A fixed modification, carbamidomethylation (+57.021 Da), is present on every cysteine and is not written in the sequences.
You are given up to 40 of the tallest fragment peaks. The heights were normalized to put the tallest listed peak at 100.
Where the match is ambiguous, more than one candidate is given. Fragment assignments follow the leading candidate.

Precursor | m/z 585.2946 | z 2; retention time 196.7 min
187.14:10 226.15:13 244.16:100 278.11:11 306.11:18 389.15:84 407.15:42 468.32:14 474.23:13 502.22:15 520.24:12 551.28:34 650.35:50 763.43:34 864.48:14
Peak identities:
244.16 → y(2)
551.28 → y(5)
650.35 → y(6)
763.43 → y(7)
864.48 → y(8)
306.11 → b(3)
407.15 → b(4)
520.24 → b(5)
226.15 → y(2)-H2O
389.15 → b(4)-H2O
502.22 → b(5)-H2O
278.11 → a(3)
Sequence: (+27.99)-GGYTLVSGYPK
Est. probability: 90%
Theoretical neutral mass: 1168.5764 Da
Precursor error: -1.5 ppm
Backbone bonds with an ion: 5 of 10
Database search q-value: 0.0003
Source protein: Hemopexin (HPX, P02790)
Protein positions: 333-343

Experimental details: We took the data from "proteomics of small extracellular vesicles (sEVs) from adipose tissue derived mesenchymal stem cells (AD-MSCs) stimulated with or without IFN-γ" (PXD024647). The sample derives from Homo sapiens. Sample conditions: strain: adipose tissue-derived mesenchymal stem cells (passage 4); material: small extracellular vesicles from culture supernatant; treatment: none (control); medium: serum-free advanced DMEM with GlutaMAX; time: 48 h conditioning; extract: ultracentrifugation-enriched small extracellular vesicles, tryptic digest. The digest was prepared with trypsin. MS/MS acquired on Q Exactive HF.